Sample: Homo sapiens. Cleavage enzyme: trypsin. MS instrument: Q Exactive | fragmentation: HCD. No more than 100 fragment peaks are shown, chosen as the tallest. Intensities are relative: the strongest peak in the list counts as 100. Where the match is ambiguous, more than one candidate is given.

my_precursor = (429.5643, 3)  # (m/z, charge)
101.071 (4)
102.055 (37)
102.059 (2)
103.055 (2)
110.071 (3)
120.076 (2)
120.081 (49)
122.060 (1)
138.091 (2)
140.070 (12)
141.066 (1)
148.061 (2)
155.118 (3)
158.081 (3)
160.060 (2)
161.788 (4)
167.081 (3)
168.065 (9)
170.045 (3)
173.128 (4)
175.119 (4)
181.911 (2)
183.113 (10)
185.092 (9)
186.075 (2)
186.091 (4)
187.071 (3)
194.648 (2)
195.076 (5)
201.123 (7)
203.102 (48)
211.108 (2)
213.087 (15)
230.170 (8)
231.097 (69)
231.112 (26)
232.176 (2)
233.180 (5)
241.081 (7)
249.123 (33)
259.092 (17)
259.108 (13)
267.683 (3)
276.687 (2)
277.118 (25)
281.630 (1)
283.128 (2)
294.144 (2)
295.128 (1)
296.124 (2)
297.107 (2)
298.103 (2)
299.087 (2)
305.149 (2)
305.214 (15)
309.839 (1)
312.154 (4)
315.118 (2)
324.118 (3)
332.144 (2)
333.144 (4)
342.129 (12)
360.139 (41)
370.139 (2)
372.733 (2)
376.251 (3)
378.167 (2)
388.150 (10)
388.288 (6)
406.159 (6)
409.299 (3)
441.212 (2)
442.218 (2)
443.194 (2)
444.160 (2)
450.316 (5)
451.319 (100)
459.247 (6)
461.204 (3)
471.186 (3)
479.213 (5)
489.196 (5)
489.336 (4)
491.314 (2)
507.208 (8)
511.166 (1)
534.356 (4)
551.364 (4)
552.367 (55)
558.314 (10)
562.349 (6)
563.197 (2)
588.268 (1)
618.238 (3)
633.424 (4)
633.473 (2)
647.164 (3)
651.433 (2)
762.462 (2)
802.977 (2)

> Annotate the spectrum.
y1 (451.319); b2 (231.097); y2 (552.367); imm(F) (120.081); a2 (203.102); b3 (360.139); imm(E) (102.055); EF-CO internal (249.123); EF internal (277.118); EE internal (259.092); tag ion (305.214); b2-H2O (213.087); EF-H2O internal (259.108); b3-H2O (342.129); VT-H2O internal (183.113); EEF-H2O internal (388.150); b4 (507.208); EE-H2O internal (241.081); VT internal (201.123); EEF internal (406.159); a4 (479.213); b4-H2O (489.196); y3-H2O (633.424); y2-H2O (534.356); VT-CO internal (173.128); b5-H2O (618.238); y2-H2O(2+) (267.683); y2(2+) (276.687); y3 (651.433); y4-H2O (762.462); a3 (332.144)

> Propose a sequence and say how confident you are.
TEEFEVTK[+304.2071]
Estimated confidence: 99%
Alternatives: nothing close